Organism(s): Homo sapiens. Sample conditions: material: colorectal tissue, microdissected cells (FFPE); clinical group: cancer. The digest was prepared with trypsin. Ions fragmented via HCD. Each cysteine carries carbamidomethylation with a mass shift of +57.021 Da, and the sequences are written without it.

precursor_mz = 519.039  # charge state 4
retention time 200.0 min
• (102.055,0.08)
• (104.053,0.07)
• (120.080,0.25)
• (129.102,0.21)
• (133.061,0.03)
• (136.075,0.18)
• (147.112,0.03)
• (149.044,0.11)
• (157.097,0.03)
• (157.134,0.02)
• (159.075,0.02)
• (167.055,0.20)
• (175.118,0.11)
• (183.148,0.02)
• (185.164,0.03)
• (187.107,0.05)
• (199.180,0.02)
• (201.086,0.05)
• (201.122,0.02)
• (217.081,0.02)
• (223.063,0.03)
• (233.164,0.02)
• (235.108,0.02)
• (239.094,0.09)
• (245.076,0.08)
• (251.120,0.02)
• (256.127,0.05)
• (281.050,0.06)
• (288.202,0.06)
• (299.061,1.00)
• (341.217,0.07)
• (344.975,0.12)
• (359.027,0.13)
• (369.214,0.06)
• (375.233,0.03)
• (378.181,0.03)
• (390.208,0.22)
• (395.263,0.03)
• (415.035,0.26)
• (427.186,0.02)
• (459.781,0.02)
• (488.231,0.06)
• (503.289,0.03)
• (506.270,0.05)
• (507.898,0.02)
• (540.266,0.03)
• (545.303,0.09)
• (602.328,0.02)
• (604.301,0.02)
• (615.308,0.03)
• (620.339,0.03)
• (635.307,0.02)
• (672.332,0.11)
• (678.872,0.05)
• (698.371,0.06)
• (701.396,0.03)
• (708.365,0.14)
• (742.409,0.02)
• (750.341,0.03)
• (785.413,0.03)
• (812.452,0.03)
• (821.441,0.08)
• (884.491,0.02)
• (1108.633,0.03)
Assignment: TGPLPPGPPPEIVIYQELR
Posterior probability: 99%
Mods: none | Protein match: Prostaglandin reductase 1 (PTGR1, Q14914) | Location: 248-266
Peak identities:
ion	m/z
imm(E)	102.055
imm(Y)	136.075
b2	159.075
y1	175.118
b3	256.127
y2	288.202
a4	341.217
b4	369.214
y4	545.303
b7-H2O	602.328
b7	620.339
y11²⁺	678.872
y5	708.365
y6	821.441